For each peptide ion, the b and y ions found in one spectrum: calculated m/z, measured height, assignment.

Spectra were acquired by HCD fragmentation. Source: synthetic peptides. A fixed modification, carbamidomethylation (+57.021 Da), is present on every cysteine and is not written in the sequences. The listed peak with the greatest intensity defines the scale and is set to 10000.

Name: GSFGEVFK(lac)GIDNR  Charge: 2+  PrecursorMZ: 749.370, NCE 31
145.061   1619 (b(2))
175.119   9268 (y(1))
289.162   6562 (y(2))
292.129   637 (b(3))
349.151   2119 (b(4))
404.189   1898 (y(3))
461.243   812 (y(7) 2+)
478.193   1908 (b(5))
517.273   1428 (y(4))
574.294   8828 (y(5))
575.299   2408 (y(9) 2+)
677.344   1472 (y(11) 2+)
724.330   410 (b(7))
774.410   6372 (y(6))
921.479   10000 (y(7))
1020.547   5093 (y(8))
1094.552   59 (b(10))
1149.590   1516 (y(9))
1206.611   1610 (y(10))
1323.622   206 (b(12))

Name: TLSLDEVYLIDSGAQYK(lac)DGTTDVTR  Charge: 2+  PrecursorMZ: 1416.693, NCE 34
175.119   2295 (y(1))
215.139   1497 (b(2))
276.167   981 (y(2))
302.171   1180 (b(3))
375.235   4512 (y(3))
490.262   812 (y(4))
530.282   541 (b(5))
591.310   981 (y(5))
659.325   586 (b(6))
749.379   10000 (y(7))
758.393   999 (b(7))
864.406   2185 (y(8))
1064.522   1541 (y(9))
1227.585   2264 (y(10))
1355.644   1039 (y(11))
1426.681   1959 (y(12))
1483.702   1334 (y(13))
1570.734   4150 (y(14))
1685.761   4136 (y(15))
1798.845   2759 (y(16))
1911.929   1074 (y(17))

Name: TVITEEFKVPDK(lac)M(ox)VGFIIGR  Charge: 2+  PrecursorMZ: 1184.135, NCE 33
175.119   5039 (y(1))
201.123   4263 (b(2))
232.140   1092 (y(2))
314.207   2588 (b(3))
415.255   1803 (b(4))
673.340   1830 (b(6))
820.409   1351 (b(7))
948.504   1055 (b(8))
1047.572   5103 (b(9))
1320.698   10000 (y(11))
1419.766   1765 (y(12))

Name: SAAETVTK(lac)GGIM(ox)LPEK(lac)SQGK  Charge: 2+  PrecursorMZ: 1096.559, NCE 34
147.113   318 (y(1))
159.076   889 (b(2))
204.134   806 (y(2))
230.114   1245 (b(3))
332.193   601 (y(3))
359.156   620 (b(4))
419.225   2700 (y(4))
460.204   864 (b(5))
559.272   614 (b(6))
619.341   1901 (y(5))
660.320   376 (b(7))
748.384   460 (y(6))
845.436   10000 (y(7))
958.520   2106 (y(8))
1105.556   1851 (y(9))
1218.640   519 (y(10))
1275.661   778 (y(11))
1332.683   4084 (y(12))
1532.799   878 (y(13))
1633.847   1290 (y(14))
1732.915   387 (y(15))

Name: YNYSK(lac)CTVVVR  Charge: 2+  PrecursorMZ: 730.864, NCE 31
175.119   3000 (y(1))
274.187   1914 (y(2))
278.114   10000 (b(2))
373.256   2418 (y(3))
441.177   1235 (b(3))
472.324   1066 (y(4))
528.209   136 (b(4))
573.372   2087 (y(5))
643.808   16 (b(10) 2+)
728.325   222 (b(5))
888.356   19 (b(6))
933.519   46 (y(7))
989.403   25 (b(7))

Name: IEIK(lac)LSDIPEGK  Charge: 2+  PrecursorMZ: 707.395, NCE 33
147.113   282 (y(1))
204.134   2020 (y(2))
243.134   4990 (b(2))
333.177   374 (y(3))
356.218   681 (b(3))
430.230   10000 (y(4))
529.790   277 (y(9) 2+)
543.314   1812 (y(5))
556.334   1075 (b(4))
586.332   400 (y(10) 2+)
658.341   577 (y(6))
669.418   235 (b(5))
745.373   3027 (y(7))
858.457   3784 (y(8))
871.477   311 (b(7))
1058.573   2070 (y(9))
1171.657   1252 (y(10))
1300.699   256 (y(11))

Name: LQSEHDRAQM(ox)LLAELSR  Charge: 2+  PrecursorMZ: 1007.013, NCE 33
175.119   5698 (y(1))
242.150   840 (b(2))
329.182   1085 (b(3))
375.235   2842 (y(3))
504.278   6011 (y(4))
575.315   767 (y(5))
688.399   690 (y(6))
1212.543   10000 (b(10))
1325.627   2607 (b(11))
1418.742   703 (y(12))

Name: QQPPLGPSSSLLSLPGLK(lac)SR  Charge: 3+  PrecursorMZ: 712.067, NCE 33
175.119   969 (y(1))
257.124   674 (b(2))
262.151   331 (y(2))
365.216   2698 (y(6) 2+)
462.267   226 (y(3))
564.314   235 (b(5))
621.336   553 (b(6))
632.373   841 (y(5))
729.425   10000 (y(6))
842.509   740 (y(7))
929.541   2428 (y(8))
939.538   275 (y(18) 2+)
979.484   483 (b(10))
1042.625   1300 (y(9))
1092.568   778 (b(11))

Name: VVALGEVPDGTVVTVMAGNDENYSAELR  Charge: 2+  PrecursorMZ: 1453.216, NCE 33
175.119   6675 (y(1))
199.144   4148 (b(2))
270.181   8105 (b(3))
288.203   2878 (y(2))
569.329   7876 (b(6))
668.398   2334 (b(7))
981.464   6606 (y(8))
1096.491   2798 (y(9))
1267.555   6279 (y(11))
1338.592   5640 (y(12))
1469.633   10000 (y(13))
1568.701   3438 (y(14))
1669.749   4868 (y(15))
1768.817   2319 (y(16))

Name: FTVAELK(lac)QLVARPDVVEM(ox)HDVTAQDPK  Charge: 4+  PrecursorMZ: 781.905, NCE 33
147.113   1149 (y(1))
244.166   10000 (y(2))
249.123   2185 (b(2))
348.192   477 (b(3))
359.193   260 (y(3))
419.229   464 (b(4))
487.251   115 (y(4))
505.749   365 (y(9) 2+)
548.271   176 (b(5))
558.288   169 (y(5))
579.266   253 (y(10) 2+)
641.979   105 (y(17) 3+)
643.788   108 (y(11) 2+)
659.336   821 (y(6))
675.002   116 (y(18) 3+)
693.322   79 (y(12) 2+)
742.856   152 (y(13) 2+)
755.383   122 (y(20) 3+)
758.404   762 (y(7))
822.088   486 (y(21) 3+)
822.761   635 (b(21) 3+)
848.896   97 (y(15) 2+)
859.783   493 (y(22) 3+)
873.431   891 (y(8))
902.797   412 (y(23) 3+)
926.476   606 (y(24) 3+)
959.499   249 (y(25) 3+)
962.465   373 (y(17) 2+)
989.530   107 (b(8))
993.502   137 (b(26) 3+)
1010.490   641 (y(9))
1011.999   829 (y(18) 2+)
1068.541   647 (y(19) 2+)
1126.591   117 (b(19) 2+)
1132.571   653 (y(20) 2+)
1157.526   119 (y(10))
1232.629   1199 (y(21) 2+)
1233.639   745 (b(21) 2+)
1289.171   186 (y(22) 2+)

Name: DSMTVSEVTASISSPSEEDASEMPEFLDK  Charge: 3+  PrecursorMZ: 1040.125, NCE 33
147.113   2590 (y(1))
203.066   1362 (b(2))
262.140   2117 (y(2))
375.224   1958 (y(3))
522.292   3757 (y(4))
534.223   1503 (b(5))
748.388   10000 (y(6))
879.428   2871 (y(7))
1095.503   2466 (y(9))
1281.567   1700 (y(11))

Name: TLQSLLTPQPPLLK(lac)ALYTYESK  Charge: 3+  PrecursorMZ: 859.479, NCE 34
147.113   2280 (y(1))
215.139   2249 (b(2))
234.145   2262 (y(2))
363.187   929 (y(3))
526.251   1263 (y(4))
543.314   1337 (b(5))
627.298   1598 (y(5))
790.362   2585 (y(6))
797.940   10000 (y(13) 2+)
974.483   3062 (y(8))
982.557   5312 (b(9))
1174.599   2412 (y(9))
1181.649   2698 (y(20) 2+)
1287.683   1565 (y(10))
1497.820   1511 (y(12))
1594.873   2922 (y(13))

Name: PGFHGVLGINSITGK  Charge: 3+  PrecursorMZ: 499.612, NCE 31
147.113   10000 (y(1))
153.095   152 (y(3) 2+)
204.134   1859 (y(2))
220.108   928 (b(4) 2+)
248.619   2183 (b(5) 2+)
298.153   5342 (b(6) 2+)
305.182   5674 (y(3))
354.695   510 (b(7) 2+)
366.716   159 (y(7) 2+)
383.206   1418 (b(8) 2+)
418.266   1510 (y(4))
439.209   769 (b(4))
439.748   981 (b(9) 2+)
451.769   1294 (y(9) 2+)
496.230   5620 (b(5))
496.769   888 (b(10) 2+)
505.298   2715 (y(5))
540.285   717 (b(11) 2+)
595.299   3904 (b(6))
598.343   863 (y(12) 2+)
619.341   5703 (y(6))
700.388   1537 (y(14) 2+)
708.383   635 (b(7))
732.425   500 (y(7))
765.404   4651 (b(8))
789.446   3850 (y(8))
878.488   1553 (b(9))
902.531   1978 (y(9))
992.531   660 (b(10))
1001.599   193 (y(10))
1058.620   50 (y(11))

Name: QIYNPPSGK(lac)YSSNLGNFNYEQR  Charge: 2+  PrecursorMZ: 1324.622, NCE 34
175.119   1798 (y(1))
242.150   4597 (b(2))
303.178   3120 (y(2))
432.220   1554 (y(3))
519.256   1267 (b(4))
709.326   1437 (y(5))
856.395   1841 (y(6))
1027.459   3840 (y(8))
1065.498   10000 (y(18) 2+)
1140.543   2959 (y(9))
1307.627   1328 (b(11))
1341.618   1329 (y(11))
1428.650   3640 (y(12))
1591.714   1769 (y(13))